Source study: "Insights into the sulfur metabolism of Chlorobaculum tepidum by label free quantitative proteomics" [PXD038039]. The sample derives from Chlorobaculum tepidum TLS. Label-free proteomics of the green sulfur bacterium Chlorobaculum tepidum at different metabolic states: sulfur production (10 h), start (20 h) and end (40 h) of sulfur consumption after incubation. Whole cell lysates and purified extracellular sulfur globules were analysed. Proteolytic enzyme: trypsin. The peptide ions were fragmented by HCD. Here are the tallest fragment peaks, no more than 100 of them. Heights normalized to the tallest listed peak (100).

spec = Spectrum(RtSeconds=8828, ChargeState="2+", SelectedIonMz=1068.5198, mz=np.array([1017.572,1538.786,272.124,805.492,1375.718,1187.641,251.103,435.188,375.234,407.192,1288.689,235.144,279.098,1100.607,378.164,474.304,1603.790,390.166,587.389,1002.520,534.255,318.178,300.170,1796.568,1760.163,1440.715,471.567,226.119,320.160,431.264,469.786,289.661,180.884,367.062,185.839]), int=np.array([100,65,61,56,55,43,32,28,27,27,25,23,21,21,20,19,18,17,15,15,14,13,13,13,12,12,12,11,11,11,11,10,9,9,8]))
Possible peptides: {"GVDYVYSTSM[+15.9949]PDFALVTVR": "good, 90%"}
PTMs: oxidation on M10
Calculated mass: 2135.0245 Da
Share of listed intensity explained: 68%
Backbone bonds with an ion: 8 of 18
Organism: Chlorobaculum tepidum
Fragment ions:
b3+	272.124
y3+	375.234
internal VDY	378.164
a4+	407.192
internal FALV	431.264
b4+	435.188
y4+	474.304
b5+	534.255
y5+	587.389
y7+	805.492
y9+	1017.572
y10-CH4SO+	1100.607
y11-CH4SO+	1187.641
y12-CH4SO+	1288.689
y13-CH4SO+	1375.718
y14-CH4SO+	1538.786